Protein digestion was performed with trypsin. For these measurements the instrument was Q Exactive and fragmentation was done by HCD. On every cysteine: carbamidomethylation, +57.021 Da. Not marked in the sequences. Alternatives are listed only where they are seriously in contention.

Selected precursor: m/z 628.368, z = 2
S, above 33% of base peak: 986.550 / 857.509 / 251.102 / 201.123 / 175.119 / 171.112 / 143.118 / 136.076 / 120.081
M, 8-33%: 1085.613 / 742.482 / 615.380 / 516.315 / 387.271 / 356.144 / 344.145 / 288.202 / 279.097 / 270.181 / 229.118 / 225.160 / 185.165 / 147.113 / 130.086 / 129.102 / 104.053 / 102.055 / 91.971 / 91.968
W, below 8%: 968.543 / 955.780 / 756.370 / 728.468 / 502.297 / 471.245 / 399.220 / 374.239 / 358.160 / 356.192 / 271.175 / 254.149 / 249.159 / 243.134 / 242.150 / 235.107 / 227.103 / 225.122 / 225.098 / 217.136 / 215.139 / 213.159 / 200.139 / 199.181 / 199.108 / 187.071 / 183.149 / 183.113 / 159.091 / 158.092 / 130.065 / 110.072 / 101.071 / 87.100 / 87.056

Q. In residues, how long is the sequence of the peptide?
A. Number of residues: 11.

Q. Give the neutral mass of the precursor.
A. It comes to 1254.721 Da, via (m/z − 1.00728) × 2.

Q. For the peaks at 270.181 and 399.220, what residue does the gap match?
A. Between the peaks lies a gap of 129.039, matching glutamate (E), for which the residue mass is 129.043.

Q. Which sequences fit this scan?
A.
- GLVEELNQILK (99%)

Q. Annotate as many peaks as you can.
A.
| m/z | ion |
|---|---|
| 87.056 | imm N |
| 101.071 | imm Q |
| 102.055 | imm E |
| 129.102 | y(1)-H2O |
| 130.086 | y(1)-NH3 |
| 143.118 | a(2) |
| 147.113 | y(1) |
| 171.112 | b(2) |
| 270.181 | b(3) |
| 356.192 | LNQ internal |
| 358.160 | VEE internal |
| 399.220 | b(4) |
| 471.245 | LVEE internal |
| 615.380 | y(5) |
| 728.468 | y(6) |
| 857.509 | y(7) |
| 968.543 | y(8)-H2O |
| 986.550 | y(8) |
| 1085.613 | y(9) |

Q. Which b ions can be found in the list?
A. b2, b3 and b4.

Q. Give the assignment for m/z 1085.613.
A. m/z 1085.613 is due to y(9), that is, the last 9 residues (VEELNQILK), charge 1+.

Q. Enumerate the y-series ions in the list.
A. y1, y5, y6, y7, y8 and y9.

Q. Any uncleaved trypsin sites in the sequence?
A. No.